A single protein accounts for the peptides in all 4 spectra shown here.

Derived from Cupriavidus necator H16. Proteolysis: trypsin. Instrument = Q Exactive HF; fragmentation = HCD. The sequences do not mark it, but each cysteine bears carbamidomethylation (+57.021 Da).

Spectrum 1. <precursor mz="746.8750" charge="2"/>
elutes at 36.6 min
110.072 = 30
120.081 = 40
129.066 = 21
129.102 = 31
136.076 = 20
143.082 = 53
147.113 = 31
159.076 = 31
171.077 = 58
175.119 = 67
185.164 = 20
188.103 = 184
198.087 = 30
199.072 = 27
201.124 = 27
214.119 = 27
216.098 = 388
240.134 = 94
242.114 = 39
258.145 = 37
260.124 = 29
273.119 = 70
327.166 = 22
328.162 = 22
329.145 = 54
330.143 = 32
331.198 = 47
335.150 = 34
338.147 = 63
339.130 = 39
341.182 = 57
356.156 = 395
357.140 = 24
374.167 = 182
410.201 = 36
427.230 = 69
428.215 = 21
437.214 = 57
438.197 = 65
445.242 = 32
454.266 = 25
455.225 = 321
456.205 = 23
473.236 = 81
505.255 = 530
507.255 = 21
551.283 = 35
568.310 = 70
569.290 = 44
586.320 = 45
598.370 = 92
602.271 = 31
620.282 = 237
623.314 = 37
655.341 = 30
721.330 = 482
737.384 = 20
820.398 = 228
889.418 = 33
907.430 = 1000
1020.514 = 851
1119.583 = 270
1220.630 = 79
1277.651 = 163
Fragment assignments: 159.076: int(TG) | 175.119: y1 | 188.103: a2 | 198.087: b2-18 | 199.072: b2-17 | 201.124: int(TV) | 216.098: b2 | 240.134: int(GTV-18) | 242.114: int(TGT-18) | 258.145: int(GTV) | 260.124: int(TGT) | 273.119: b3 | 335.150: y2 | 356.156: b4-18 | 357.140: b4-17 | 374.167: b4 | 445.242: a5 | 455.225: b5-18 | 456.205: b5-17 | 473.236: b5 | 505.255: y4 | 568.310: b6-18 | 569.290: b6-17 | 586.320: b6 | 602.271: y5-18 | 620.282: y5 | 655.341: b7-18 | 721.330: y6 | 820.398: y7 | 889.418: y8-18 | 907.430: y8 | 1020.514: y9 | 1119.583: y10 | 1220.630: y11 | 1277.651: y12
Putative peptide: NTGTVISVTDGICR
Probability correct: 0.99

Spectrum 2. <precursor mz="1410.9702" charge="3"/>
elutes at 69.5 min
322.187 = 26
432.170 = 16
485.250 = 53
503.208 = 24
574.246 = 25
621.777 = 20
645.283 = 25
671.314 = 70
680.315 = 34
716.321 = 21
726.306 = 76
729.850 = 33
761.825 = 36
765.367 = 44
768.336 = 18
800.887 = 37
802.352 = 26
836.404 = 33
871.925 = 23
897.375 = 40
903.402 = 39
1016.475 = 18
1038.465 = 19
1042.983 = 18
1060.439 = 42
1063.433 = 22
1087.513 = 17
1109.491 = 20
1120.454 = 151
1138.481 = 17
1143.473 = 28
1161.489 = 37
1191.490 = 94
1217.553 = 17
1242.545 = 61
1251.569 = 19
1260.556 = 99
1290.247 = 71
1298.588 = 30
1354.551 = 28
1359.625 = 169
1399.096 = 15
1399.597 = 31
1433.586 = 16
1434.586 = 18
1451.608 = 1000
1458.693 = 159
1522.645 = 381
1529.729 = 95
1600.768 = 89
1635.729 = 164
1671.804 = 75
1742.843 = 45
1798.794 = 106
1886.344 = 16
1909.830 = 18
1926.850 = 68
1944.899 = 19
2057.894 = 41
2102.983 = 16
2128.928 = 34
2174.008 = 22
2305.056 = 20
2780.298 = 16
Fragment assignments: 322.187: y2 | 485.250: y3 | 621.777: b11-18^2 | 671.314: y5 | 680.315: b12^2 | 726.306: y12^2 | 729.850: b13^2 | 761.825: y13^2 | 765.367: b14^2 | 768.336: b7 | 800.887: b15^2 | 802.352: y6 | 836.404: b16^2 | 871.925: b17^2 | 897.375: b8 | 903.402: y7 | 1016.475: b20^2 | 1042.983: b21-18^2 | 1060.439: b9 | 1063.433: y8 | 1087.513: b22^2 | 1120.454: y9 | 1143.473: b10-18 | 1161.489: b10 | 1191.490: y10 | 1242.545: b11-18 | 1260.556: b11 | 1298.588: b25^2 | 1354.551: y11 | 1359.625: b12 | 1433.586: y12-18 | 1434.586: y12-17 | 1451.608: y12 | 1458.693: b13 | 1522.645: y13 | 1529.729: b14 | 1600.768: b15 | 1635.729: y14 | 1671.804: b16 | 1742.843: b17 | 1798.794: y15 | 1909.830: y16-17 | 1926.850: y16 | 1944.899: b19 | 2057.894: y17 | 2102.983: b21 | 2128.928: y18 | 2174.008: b22 | 2305.056: b23 | 2780.298: b27
Putative peptide: LEEHGAMEYTVVVAAAASDSAAMQYLAPYAGCTMGEYFR
Probability correct: 0.99

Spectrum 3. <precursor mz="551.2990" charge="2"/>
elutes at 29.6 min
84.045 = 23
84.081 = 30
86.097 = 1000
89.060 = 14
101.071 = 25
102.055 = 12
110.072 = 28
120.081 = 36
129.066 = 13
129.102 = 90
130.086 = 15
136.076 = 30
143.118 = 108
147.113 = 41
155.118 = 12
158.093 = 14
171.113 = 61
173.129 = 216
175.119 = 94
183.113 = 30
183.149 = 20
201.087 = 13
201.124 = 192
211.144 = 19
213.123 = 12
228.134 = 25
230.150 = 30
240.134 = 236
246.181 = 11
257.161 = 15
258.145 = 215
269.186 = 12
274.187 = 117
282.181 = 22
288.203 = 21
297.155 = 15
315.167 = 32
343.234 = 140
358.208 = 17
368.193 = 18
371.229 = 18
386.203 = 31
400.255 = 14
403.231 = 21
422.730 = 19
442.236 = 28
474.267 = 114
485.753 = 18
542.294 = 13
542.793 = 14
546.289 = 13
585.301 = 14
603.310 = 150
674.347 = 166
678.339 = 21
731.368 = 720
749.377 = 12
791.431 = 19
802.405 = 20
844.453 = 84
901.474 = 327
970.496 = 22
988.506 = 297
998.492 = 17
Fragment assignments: 84.045: imm(E-18) | 86.097: imm(L/I) | 101.071: int(GA-28) | 102.055: imm(E) | 129.066: int(GA) | 143.118: int(GL-28) | 158.093: y1-17 | 171.113: int(GL) | 173.129: a2 | 175.119: y1 | 183.113: b2-18 | 201.087: int(AE) | 201.124: b2 | 228.134: int(GLG) | 230.150: a3 | 240.134: b3-18 | 257.161: y2-17 | 258.145: b3 | 274.187: y2 | 315.167: int(SGLG) | 343.234: a4 | 371.229: b4 | 386.203: y3-17 | 403.231: y3 | 422.730: y8^2 | 442.236: y9-18^2 | 474.267: y4 | 485.753: y10-18^2 | 542.294: precursor-18^2 | 542.793: precursor-18^2 iso1 | 585.301: y5-18 | 603.310: y5 | 674.347: y6 | 731.368: y7 | 844.453: y8 | 901.474: y9 | 970.496: y10-18 | 988.506: y10
Putative peptide: ISGLGAEAEVR
Probability correct: 0.99

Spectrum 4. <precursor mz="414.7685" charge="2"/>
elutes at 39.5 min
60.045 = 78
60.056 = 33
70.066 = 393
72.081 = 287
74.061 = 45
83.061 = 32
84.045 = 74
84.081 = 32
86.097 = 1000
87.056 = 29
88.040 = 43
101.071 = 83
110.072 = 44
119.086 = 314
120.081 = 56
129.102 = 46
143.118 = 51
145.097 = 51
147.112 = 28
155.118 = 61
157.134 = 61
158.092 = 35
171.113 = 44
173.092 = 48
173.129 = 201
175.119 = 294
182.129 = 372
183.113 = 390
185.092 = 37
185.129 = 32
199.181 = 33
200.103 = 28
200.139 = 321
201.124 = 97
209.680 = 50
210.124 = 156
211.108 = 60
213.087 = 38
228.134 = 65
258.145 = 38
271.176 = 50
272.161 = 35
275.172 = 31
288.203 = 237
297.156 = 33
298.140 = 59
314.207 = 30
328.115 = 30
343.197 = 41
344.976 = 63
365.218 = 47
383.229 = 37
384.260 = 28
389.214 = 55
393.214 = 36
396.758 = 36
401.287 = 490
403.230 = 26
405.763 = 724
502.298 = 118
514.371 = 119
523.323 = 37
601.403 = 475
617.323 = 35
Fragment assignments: 60.045: imm(S) | 72.081: imm(V) | 84.045: imm(Q-17) | 86.097: imm(L/I) | 101.071: a1 | 158.092: y1-17 | 173.129: int(SL-28) | 175.119: y1 | 183.113: int(SL-18) | 200.139: a2 | 201.124: int(SL) | 210.124: b2-18 | 211.108: b2-17 | 228.134: b2 | 271.176: y2-17 | 288.203: y2 | 297.156: b3-18 | 298.140: b3-17 | 314.207: int(SLL) | 384.260: y3-17 | 401.287: y3 | 405.763: precursor-18^2 | 514.371: y4 | 523.323: b5-18 | 601.403: y5
Putative peptide: QVSLLLR
Probability correct: 0.99

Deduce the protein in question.
ATP synthase subunit alpha (atpA, Q0K5M5).

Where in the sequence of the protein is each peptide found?
ISGLGAEAEVR (16-26), NTGTVISVTDGICR (27-40), LEEHGAMEYTVVVAAAASDSAAMQYLAPYAGCTMGEYFR (212-250), QVSLLLR (272-278).

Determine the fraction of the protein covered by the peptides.
They account for 71 of the protein's 513 residues (14%).